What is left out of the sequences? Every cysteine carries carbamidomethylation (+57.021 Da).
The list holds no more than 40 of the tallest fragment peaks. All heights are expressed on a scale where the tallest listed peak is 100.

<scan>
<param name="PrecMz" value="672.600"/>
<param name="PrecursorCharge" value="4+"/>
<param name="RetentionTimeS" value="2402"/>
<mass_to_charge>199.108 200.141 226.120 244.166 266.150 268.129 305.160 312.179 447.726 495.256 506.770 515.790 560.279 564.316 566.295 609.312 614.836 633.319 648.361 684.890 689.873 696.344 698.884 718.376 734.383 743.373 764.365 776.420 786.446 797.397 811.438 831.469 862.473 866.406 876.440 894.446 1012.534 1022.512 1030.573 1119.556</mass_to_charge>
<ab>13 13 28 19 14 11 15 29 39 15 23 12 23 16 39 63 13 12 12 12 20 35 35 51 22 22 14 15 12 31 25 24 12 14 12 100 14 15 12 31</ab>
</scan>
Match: TAPPGTAAAPAKPAPPATPGAPTSPAEHR
ID confidence: very likely
Share of listed intensity explained: 61%
Bonds covered: 9 of 28
Source protein: Distal membrane-arm assembly complex protein 1 (DMAC1, Q96GE9)
Protein positions: 14-42
Species: Homo sapiens
Precursor neutral mass: 2686.371 Da
Stretches of unproven order: T1-A14, A17-T18, G20-A21, P25-E27, H28-R29
Fragment annotation: 312.18 (y2), 609.31 (y5), 305.16 (y5(2+)), 696.34 (y6), 797.40 (y7), 894.45 (y8), 447.73 (y8(2+)), 1022.51 (y10), 1119.56 (y11), 560.28 (y11(2+)), 743.37 (y15(2+)), 698.88 (b16(2+)), 876.44 (y8-18), 689.87 (b16-18(2+)), 776.42 (b18-17(2+)), 199.11 (internal TP), 200.14 (internal AK), 226.12 (internal PGA), 266.15 (internal APP), 495.26 (internal PPGTAA)

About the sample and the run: The sample derives from Homo sapiens. The experiment used HCD for fragmentation.